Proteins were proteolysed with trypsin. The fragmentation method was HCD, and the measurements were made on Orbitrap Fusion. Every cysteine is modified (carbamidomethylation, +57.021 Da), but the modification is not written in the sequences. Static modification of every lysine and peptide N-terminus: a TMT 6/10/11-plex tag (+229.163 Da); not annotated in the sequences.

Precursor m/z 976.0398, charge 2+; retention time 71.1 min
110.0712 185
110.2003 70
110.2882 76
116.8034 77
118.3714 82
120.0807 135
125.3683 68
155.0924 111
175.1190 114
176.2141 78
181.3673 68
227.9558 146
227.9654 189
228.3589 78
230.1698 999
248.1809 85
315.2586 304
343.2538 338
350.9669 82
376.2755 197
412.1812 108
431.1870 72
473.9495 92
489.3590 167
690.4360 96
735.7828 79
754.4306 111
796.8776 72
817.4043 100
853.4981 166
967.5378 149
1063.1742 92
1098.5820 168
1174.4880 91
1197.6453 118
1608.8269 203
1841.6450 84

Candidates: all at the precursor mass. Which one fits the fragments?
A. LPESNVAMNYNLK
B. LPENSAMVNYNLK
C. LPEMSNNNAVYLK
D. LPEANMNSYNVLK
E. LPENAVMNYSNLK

Option E. For the b and y ions, the match counts are 4 for A, 4 for B, 4 for C, 6 for D and 10 for E.

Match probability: 99%
Peaks accounted for: y1 (376.2755) | y2 (489.3590) | y4 (690.4360) | y6 (967.5378) | y8 (1197.6453) | y12 (1608.8269) | b1 (343.2538) | b5 (754.4306) | b6 (853.4981) | b8 (1098.5820) | a1 (315.2586) | internal PENA (412.1812) | whole tag (230.1698)